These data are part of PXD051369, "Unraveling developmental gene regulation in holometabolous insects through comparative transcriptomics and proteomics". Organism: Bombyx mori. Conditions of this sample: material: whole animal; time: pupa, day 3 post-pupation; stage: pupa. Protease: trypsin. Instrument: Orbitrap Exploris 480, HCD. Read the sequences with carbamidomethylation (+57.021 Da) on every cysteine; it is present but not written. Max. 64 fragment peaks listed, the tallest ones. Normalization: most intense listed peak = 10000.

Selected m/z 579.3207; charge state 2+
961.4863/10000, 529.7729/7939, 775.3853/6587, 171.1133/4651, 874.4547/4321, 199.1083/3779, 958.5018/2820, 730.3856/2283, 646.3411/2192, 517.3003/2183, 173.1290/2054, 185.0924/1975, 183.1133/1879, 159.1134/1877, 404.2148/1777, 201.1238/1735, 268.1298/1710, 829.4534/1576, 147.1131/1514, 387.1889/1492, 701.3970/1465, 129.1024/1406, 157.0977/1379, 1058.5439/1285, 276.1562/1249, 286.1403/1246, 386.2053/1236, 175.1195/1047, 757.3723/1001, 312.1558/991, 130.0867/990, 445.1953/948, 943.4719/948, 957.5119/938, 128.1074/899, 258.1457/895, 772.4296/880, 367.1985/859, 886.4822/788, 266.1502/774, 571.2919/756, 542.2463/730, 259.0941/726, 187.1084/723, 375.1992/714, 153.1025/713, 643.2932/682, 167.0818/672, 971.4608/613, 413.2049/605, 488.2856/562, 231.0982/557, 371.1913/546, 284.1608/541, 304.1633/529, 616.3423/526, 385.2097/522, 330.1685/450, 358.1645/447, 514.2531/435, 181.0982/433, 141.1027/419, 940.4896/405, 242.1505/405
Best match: VTANAGLQVER
How sure: 99%
Modified residues: none | Elemental formula: C48H84N16O17 | Precursor mass error: +5.9 ppm | Bond coverage: 8 of 10 | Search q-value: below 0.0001 | Measured neutral mass: 1156.627 Da
Marked peaks: a2 (173.1290) | y1 (175.1195) | b2-H2O (183.1133) | b2 (201.1238) | int(AGL) (242.1505) | y2 (304.1633) | b4 (386.2053) | b6 (514.2531) | y10^2 (529.7729) | y6 (701.3970) | y7 (772.4296) | y8 (886.4822) | y9-NH3 (940.4896) | y9 (957.5119) | y10 (1058.5439)
Likely also present: TPSVEEIQEK, 2+, precursor 580.30. Ions: y1 (147.1131) | b2 (199.1083) | y2 (276.1562) | b3 (286.1403) | b4 (385.2097) | y3 (404.2148) | y4 (517.3003) | b6 (643.2932) | y5 (646.3411) | y6 (775.3853) | y7 (874.4547) | y8 (961.4863)